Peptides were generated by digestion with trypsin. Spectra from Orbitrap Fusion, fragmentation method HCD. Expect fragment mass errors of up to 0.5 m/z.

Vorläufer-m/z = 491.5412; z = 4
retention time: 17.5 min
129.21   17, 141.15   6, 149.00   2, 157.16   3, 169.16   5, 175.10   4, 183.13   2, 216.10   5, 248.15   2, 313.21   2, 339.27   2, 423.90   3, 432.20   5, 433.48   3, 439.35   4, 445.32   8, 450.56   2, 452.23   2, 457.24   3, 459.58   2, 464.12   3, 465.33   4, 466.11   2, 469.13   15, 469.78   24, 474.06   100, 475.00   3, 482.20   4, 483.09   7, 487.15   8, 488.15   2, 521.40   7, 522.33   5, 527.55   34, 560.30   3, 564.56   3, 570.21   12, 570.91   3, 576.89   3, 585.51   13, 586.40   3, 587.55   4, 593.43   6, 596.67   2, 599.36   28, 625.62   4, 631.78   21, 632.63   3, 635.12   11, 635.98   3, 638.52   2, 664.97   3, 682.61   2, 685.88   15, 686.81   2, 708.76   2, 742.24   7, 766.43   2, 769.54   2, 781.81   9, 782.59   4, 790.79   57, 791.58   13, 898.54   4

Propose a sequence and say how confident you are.
APSKPLTVKRPVEQGTVR
Conf.: 0.99

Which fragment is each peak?
141.15 → a2
157.16 → y1-H2O
169.16 → b2
175.10 → y1
432.20 → y4
487.15 → precursor-H2O 4+
527.55 → y14 3+
560.30 → y5
570.21 → y15 3+
585.51 → y10 2+
599.36 → y16 3+
631.78 → y17 3+
635.12 → y11 2+
685.88 → y12 2+
781.81 → y14-H2O 2+ or y14-NH3 2+
790.79 → y14 2+